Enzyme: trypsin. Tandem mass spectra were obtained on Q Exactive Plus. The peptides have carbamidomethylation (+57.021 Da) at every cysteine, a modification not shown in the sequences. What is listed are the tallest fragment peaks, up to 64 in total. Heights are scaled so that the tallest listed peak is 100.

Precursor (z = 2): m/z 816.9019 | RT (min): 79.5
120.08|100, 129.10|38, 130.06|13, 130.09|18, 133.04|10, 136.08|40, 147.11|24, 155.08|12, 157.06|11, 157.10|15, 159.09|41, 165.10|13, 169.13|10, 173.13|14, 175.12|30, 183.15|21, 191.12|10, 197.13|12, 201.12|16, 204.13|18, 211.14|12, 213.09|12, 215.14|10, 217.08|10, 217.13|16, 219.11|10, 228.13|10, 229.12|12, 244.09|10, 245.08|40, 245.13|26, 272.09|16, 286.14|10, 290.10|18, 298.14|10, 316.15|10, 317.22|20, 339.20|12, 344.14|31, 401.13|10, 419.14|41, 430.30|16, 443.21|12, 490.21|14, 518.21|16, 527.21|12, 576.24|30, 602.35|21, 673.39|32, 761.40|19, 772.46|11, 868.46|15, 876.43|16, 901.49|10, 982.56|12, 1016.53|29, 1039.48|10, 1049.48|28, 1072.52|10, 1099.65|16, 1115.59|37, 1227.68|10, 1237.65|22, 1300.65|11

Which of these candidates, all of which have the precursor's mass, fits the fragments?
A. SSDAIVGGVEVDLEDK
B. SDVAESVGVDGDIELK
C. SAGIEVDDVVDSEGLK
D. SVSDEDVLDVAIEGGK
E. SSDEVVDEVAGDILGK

Candidate E, SSDEVVDEVAGDILGK.

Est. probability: 99%
Identified fragments:
y1-H2O 129.10
y1-NH3 130.09
y1 147.11
b2-H2O 157.06
y2 204.13
VAG internal 228.13
AGD internal 244.09
b3-H2O 272.09
GDI internal 286.14
b3 290.10
y3 317.22
DEV internal 344.14
b4-H2O 401.13
b4 419.14
y4 430.30
DEVV internal 443.21
a5 490.21
b5 518.21
y6 602.35
y7 673.39
y8 772.46
y10 1016.53
y11 1115.59